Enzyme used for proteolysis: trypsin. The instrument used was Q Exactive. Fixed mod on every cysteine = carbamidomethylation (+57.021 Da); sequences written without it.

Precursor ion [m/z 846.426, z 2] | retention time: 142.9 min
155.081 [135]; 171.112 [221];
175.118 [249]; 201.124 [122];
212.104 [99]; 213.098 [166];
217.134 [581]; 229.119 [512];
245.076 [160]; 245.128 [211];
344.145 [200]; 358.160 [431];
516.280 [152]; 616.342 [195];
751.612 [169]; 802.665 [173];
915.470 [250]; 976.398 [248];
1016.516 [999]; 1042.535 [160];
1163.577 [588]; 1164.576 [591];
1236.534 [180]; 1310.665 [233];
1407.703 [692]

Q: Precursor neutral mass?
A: It comes to 1690.837 Da, via (m/z − 1.00728) × 2.

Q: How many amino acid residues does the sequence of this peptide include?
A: 16 residues.

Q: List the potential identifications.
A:
  GINPFFTNNAGEAALR 99%

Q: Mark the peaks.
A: 171.11: b2, 175.12: y1, 212.10: int NP, 217.13: int PF-28, 245.13: int PF, 616.34: y6, 915.47: y9, 1016.52: y10, 1163.58: y11, 1164.58: y11 isotope, 1310.67: y12, 1407.70: y13

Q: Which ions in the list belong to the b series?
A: b2.

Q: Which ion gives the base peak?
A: Ion: y10. m/z: 1016.516. Corresponds to the last 10 residues (TNNAGEAALR), charge 1+.

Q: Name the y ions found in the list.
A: y1, y6, y9, y10, y11, y12 and y13.

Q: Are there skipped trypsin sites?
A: None were missed.